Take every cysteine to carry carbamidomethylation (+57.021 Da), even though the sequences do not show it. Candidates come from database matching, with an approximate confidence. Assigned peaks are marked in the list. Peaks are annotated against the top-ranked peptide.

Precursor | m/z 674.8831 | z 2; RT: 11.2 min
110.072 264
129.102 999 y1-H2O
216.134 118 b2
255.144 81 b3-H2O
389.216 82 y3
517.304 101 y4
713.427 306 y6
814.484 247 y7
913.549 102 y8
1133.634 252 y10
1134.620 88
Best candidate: SKGYVTPVKNQK
Probability correct: 0.99
Alternative assignments: none
Molecular formula: C60H101N17O18
Monoisotopic mass: 1347.7510 Da
Intensity explained: 87%
Bonds covered: 6 of 11
Neutral mass: 1347.752 Da

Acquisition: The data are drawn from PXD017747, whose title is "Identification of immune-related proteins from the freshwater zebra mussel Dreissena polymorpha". The sample under study is from Dreissena polymorpha. Cleavage enzyme: trypsin. Recorded on Q Exactive HF.